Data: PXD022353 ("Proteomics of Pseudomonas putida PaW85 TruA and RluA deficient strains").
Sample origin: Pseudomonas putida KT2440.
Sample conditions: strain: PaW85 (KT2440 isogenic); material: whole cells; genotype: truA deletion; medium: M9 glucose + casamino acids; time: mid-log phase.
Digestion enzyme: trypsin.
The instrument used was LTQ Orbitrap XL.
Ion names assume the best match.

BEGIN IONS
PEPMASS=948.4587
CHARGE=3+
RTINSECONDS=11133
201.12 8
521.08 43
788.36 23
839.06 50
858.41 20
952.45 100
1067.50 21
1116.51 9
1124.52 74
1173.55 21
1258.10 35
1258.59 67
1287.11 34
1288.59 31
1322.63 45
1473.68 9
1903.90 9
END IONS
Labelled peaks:
201.12 b2
788.36 y6
952.45 y16 2+
1067.50 y18 2+
1116.51 y9
1124.52 y19 2+
1173.55 y10
1258.10 y22 2+
1258.59 y22 2+ isotope
1288.59 y11
1473.68 y13
1903.90 y16
Peptide matches:
1) VTAGPGINTEPFWGKDGNTLYFTSDR [90%]
Mods: none; Formula: C128H187N33O41; Monoisotopic mass: 2842.3562 Da; Precursor mass error: -0.7 ppm; Bonds covered: 10 of 25; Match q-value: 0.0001; Source protein: Tol-Pal system protein TolB (tolB, P0A173); Residues: 283-308; Residues the ladder does not order: V1-T2, A3-G4, P5-I7, T9-E10, P11-W13, G14-K15, N18-L20, Y21-R26